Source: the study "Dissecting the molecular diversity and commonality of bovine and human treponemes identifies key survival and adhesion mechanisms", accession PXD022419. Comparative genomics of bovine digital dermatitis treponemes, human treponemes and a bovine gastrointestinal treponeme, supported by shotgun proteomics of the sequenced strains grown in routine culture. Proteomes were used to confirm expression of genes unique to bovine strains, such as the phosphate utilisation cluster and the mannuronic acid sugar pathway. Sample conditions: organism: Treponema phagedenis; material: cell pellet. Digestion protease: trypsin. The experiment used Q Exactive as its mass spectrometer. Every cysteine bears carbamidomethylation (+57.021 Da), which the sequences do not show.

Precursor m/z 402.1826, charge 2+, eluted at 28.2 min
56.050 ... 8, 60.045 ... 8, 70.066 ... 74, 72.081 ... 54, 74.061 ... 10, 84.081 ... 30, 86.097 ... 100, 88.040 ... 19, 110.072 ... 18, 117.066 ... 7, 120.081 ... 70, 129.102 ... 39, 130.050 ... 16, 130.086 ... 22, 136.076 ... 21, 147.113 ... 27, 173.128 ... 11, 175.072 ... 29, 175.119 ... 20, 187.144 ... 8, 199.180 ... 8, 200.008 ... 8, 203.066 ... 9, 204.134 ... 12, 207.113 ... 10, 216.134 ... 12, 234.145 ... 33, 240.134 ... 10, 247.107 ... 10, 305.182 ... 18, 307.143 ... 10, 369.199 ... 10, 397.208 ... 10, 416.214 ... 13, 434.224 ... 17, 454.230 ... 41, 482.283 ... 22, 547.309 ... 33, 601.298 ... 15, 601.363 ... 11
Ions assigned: y1 147.113, y2 234.145, y3 397.208, y4 454.230, y5 601.298, b2 203.066, y1-H2O 129.102, y1-NH3 130.086, y2-H2O 216.134, a1 88.040, a2 175.072, imm(S) 60.045, imm(K-NH3) 84.081, imm(F) 120.081, imm(Y) 136.076
Peptide call: DSFGYSK
Confidence: 99%
Could also be: none
Molecular formula: C36H50N8O13 | Calculated mass: 802.3497 Da | Matched intensity: 43% | Bonds covered: 5 of 6 | Measured neutral mass: 802.351 Da | Stretches of unproven order: D1-S2